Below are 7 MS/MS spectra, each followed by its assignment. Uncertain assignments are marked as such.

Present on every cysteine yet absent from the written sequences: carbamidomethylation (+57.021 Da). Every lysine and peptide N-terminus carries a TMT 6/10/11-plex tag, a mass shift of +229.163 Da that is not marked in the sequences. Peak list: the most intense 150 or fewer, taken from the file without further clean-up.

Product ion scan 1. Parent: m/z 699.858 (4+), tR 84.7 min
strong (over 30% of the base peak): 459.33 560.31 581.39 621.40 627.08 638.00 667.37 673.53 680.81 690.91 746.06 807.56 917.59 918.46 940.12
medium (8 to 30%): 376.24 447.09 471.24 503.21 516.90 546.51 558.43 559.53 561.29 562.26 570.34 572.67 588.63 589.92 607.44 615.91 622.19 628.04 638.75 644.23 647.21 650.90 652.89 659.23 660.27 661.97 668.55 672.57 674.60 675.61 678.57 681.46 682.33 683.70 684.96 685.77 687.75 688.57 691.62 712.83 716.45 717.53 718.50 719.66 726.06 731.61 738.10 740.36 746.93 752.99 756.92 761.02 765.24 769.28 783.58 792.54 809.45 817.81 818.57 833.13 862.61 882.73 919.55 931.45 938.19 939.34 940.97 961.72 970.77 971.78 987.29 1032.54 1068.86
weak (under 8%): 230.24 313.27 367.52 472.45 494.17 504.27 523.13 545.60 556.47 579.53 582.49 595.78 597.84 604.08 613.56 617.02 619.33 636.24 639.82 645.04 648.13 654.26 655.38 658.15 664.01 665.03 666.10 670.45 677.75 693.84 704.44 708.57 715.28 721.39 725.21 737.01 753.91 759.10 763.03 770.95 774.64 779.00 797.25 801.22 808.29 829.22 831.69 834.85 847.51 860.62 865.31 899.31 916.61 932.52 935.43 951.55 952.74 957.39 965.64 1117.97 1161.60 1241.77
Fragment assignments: [(627.08, "y12^3"), (917.59, "y6"), (459.33, "y6^2"), (581.39, "b8^2"), (673.53, "y8^2"), (638.00, "y7^2"), (376.24, "y1"), (738.10, "y9^2"), (1032.54, "b7 or y14^2"), (882.73, "y11^2"), (726.06, "b10^2"), (619.33, "b3"), (847.51, "b5"), (1161.60, "b8")]
Candidate: TCQLDANECEAKPCVNAK via the M+1 peak
Reliability: 0.99
Modified residues: only the fixed ones
Elemental formula: C107[13C]12H198N29[15N]3O38S3
Share of listed intensity explained: 21%
Organism: Homo sapiens

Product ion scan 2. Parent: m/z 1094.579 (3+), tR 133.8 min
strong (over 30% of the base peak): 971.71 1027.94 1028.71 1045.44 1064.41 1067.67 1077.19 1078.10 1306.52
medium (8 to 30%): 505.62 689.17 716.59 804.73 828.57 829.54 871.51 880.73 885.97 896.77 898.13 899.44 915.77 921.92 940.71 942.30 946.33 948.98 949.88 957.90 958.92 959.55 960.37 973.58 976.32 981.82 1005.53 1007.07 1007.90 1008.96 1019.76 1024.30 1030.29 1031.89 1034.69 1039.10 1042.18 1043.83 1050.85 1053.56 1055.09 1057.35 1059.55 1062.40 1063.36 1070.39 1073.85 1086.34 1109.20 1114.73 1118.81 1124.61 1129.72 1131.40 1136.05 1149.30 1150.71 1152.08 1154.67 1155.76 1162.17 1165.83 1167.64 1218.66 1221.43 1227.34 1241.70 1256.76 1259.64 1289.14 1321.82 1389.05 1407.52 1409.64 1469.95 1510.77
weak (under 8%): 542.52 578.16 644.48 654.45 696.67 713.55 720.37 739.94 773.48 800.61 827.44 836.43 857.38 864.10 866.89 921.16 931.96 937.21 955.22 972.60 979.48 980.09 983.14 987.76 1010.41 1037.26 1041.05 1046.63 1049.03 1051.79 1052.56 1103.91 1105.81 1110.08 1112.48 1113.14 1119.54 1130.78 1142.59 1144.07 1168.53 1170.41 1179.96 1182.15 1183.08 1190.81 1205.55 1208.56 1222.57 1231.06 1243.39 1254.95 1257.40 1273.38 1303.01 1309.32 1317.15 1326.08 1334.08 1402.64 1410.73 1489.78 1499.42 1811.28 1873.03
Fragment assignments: [(1067.67, "y20-H2O^2"), (1064.41, "b20^2"), (828.57, "y5"), (1129.72, "b9"), (1154.67, "y9"), (896.77, "y16^2"), (1409.64, "y12"), (1227.34, "b24^2"), (829.54, "y5 13C"), (1241.70, "y10"), (885.97, "b16^2"), (1389.05, "b27^2"), (899.44, "y6"), (959.55, "b7"), (1510.77, "y13"), (1155.76, "y9 13C"), (1402.64, "b12"), (713.55, "y4-H2O"), (1130.78, "b9 13C"), (1410.73, "y12 13C"), (1489.78, "b13")]
Candidate: EDSTLALAVGSESPLATPASPSAAPEPEK via the M+1 peak
Reliability: 0.90
Modified residues: only the fixed ones
Elemental formula: C137[13C]8H236N32[15N]2O51
Share of listed intensity explained: 19%
Organism: Homo sapiens

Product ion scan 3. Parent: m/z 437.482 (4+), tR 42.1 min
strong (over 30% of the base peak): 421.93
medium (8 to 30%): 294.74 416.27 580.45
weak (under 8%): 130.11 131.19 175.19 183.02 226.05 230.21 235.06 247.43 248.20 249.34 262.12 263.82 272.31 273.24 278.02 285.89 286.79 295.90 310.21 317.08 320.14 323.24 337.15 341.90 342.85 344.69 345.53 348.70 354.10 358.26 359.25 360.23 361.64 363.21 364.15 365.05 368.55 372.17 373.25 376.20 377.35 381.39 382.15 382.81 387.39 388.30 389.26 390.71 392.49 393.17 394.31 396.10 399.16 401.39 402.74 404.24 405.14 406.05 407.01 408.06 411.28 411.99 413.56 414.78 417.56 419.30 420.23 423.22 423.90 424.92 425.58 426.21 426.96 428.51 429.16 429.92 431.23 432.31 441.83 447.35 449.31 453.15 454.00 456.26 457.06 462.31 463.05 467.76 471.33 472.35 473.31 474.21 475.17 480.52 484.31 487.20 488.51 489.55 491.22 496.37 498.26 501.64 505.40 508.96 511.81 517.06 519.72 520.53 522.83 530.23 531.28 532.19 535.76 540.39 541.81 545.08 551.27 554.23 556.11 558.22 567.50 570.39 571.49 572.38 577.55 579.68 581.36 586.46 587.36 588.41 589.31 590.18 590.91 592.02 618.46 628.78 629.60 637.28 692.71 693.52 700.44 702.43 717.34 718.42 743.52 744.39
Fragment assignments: [(580.45, "b8^2"), (294.74, "y5^2"), (387.39, "b8^3"), (363.21, "y3"), (364.15, "y3 13C")]
Candidate: QLTPHHTDPQTSR
Reliability: 0.45

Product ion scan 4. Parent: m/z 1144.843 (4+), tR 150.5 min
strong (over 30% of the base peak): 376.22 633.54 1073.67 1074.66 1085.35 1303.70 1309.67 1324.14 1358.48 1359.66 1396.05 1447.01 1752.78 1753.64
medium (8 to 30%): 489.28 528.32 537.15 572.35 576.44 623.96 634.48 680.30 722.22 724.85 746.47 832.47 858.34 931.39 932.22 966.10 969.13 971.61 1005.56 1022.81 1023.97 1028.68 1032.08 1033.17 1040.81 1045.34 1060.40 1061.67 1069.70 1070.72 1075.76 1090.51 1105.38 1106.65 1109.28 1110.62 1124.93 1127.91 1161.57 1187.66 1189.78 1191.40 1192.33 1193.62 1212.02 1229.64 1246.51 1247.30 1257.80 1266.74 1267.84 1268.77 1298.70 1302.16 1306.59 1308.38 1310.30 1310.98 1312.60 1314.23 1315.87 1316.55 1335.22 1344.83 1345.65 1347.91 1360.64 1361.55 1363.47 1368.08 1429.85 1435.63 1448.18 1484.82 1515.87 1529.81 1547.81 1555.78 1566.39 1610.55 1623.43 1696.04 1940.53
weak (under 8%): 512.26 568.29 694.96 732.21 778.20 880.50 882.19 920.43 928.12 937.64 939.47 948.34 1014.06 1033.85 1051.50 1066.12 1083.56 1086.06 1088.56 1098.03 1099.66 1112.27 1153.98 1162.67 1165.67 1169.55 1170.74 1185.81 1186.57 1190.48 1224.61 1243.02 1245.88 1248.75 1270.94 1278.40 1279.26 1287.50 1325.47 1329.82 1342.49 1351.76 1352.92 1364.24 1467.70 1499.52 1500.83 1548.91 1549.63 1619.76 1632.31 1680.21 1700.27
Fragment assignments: [(1073.67, "y8"), (1324.14, "b21^2"), (633.54, "y4"), (1359.66, "b10"), (1074.66, "y8 13C"), (1447.01, "b11"), (1358.48, "b22-H2O^2"), (1752.78, "b29^2"), (376.22, "y1"), (1360.64, "b10 13C"), (576.44, "y3"), (1060.40, "b7"), (1189.78, "b8"), (966.10, "y16^2"), (634.48, "y4 13C"), (931.39, "b6"), (1193.62, "y20^2"), (746.47, "y5"), (1555.78, "y12"), (722.22, "y11^2"), (832.47, "b5"), (1448.18, "b11 13C"), (1696.04, "b28^2"), (1246.51, "b9"), (489.28, "y2"), (1229.64, "b9-NH3"), (1022.81, "y17^2"), (1529.81, "b12-H2O"), (572.35, "b3"), (1547.81, "b12"), (1435.63, "y24^2"), (1548.91, "b12 13C"), (1467.70, "b24^2"), (1153.98, "b18^2")]
Candidate: N[+0.9840]NIEMVEEGISTCENLQDLLLSSNSLQQLPETIGSLK
Reliability: 0.50
Other candidates: NN[+0.9840]IEMVEEGISTCENLQDLLLSSNSLQQLPETIGSLK (0.45)
Organism: Homo sapiens

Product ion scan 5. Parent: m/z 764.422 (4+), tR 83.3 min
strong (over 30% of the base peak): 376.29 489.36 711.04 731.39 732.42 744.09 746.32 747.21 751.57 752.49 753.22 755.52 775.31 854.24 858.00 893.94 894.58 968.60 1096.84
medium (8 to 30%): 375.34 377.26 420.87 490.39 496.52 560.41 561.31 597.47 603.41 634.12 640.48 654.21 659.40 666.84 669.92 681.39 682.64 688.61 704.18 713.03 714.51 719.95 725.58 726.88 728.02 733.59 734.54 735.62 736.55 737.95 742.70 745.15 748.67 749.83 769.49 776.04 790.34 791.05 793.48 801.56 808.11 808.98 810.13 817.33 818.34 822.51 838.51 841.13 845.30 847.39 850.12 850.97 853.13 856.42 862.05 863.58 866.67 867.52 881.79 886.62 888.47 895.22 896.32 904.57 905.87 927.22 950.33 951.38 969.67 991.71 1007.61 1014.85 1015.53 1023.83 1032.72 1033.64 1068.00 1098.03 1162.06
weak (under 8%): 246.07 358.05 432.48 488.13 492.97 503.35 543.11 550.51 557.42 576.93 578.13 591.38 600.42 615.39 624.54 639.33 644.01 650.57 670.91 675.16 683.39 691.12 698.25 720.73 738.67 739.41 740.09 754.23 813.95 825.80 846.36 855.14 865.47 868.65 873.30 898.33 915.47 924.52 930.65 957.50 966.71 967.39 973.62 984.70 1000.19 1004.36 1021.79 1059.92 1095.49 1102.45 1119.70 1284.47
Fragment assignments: [(732.42, "y4"), (376.29, "y1"), (968.60, "b17^2"), (1096.84, "b19^2"), (854.24, "b15^2"), (489.36, "y2"), (711.04, "b12^2"), (863.58, "y5"), (904.57, "b16^2"), (420.87, "b4^2"), (733.59, "y4 13C"), (682.64, "b11^2"), (1032.72, "b18^2"), (991.71, "y6"), (1162.06, "b20^2"), (377.26, "y1 13C"), (490.39, "y2 13C"), (600.42, "y3-NH3"), (1119.70, "y7")]
Candidate: GPVKPTGGPGGGGTQTQQQMN[+0.9840]QLK
Reliability: 0.60
Other candidates: GPVKPTGGPGGGGTQTQQQMNQ[+0.9840]LK (0.30)
Organism: Homo sapiens

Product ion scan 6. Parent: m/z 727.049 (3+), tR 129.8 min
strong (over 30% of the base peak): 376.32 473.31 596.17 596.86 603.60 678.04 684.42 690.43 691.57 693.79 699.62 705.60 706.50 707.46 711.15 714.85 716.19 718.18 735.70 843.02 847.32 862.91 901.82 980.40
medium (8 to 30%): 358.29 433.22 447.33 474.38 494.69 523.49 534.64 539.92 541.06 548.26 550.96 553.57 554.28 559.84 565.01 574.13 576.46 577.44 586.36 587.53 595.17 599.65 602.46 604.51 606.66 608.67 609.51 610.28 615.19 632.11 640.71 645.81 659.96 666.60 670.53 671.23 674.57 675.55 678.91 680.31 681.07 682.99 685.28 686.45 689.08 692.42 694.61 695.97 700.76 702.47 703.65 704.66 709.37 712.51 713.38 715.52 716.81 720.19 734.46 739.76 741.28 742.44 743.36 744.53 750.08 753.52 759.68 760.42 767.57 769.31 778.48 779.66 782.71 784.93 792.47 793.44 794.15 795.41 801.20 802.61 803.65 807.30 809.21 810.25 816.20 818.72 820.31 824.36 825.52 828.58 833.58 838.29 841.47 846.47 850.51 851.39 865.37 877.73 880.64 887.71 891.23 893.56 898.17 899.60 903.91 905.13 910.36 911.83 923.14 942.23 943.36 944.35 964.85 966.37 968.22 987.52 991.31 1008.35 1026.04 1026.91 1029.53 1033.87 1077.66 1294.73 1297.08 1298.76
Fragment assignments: [(711.15, "y4"), (376.32, "y1"), (901.82, "y15^2"), (596.86, "b10^2"), (824.36, "y5"), (433.22, "y2"), (548.26, "y3"), (987.52, "y6"), (778.48, "b6"), (825.52, "y5 13C")]
Candidate: FATASADGQ[+0.9840]IYIYDGK
Reliability: 0.60
Other candidates: FATASADGQIYIYDGK via the M+1 peak (0.25)
Organism: Homo sapiens

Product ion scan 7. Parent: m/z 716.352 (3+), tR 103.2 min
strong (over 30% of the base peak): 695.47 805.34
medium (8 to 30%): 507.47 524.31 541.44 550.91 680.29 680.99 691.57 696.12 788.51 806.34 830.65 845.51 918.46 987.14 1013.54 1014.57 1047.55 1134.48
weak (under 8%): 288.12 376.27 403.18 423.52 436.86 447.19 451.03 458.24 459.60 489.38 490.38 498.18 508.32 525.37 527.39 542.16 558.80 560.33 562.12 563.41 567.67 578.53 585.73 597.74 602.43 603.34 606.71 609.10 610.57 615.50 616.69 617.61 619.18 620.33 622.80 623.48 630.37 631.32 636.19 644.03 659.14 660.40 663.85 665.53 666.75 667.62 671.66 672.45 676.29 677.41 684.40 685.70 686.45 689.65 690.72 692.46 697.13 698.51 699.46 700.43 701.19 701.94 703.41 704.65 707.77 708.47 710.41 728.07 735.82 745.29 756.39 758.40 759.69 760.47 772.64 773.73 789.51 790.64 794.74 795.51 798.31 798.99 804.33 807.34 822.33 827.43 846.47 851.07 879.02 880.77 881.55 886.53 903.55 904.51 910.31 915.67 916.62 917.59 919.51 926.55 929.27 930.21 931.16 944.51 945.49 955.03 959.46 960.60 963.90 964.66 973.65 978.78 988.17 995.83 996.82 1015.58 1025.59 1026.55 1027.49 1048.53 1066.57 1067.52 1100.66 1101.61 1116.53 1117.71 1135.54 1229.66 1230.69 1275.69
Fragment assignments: [(695.47, "b12^2"), (805.34, "b6"), (1013.54, "y9"), (550.91, "y10^2"), (507.47, "y9^2"), (1014.57, "y9 13C"), (1047.55, "b8"), (845.51, "y7"), (918.46, "b7"), (987.14, "b17^2"), (1134.48, "b9"), (524.31, "y4"), (806.34, "b6 13C"), (758.40, "y6"), (1135.54, "b9 13C"), (1048.53, "b8 13C"), (1100.66, "y10"), (919.51, "b7 13C"), (1229.66, "y11"), (846.47, "y7 13C"), (676.29, "b5"), (525.37, "y4 13C"), (1230.69, "y11 13C"), (619.18, "b4")]
Candidate: N[+0.9840]GCGGEIESPASSFHVLR
Reliability: 0.95
Modified residues: deamidation on N1
Elemental formula: C88[13C]4H144N25[15N]O31S
Share of listed intensity explained: 40%
Organism: Homo sapiens

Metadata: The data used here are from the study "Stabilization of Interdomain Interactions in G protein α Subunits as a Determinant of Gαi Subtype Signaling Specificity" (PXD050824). Sample from Homo sapiens. Protein digestion was performed with trypsin. Run on Orbitrap Fusion, fragmented with CID. Fragments were measured at unit resolution, so match them within 0.5 m/z.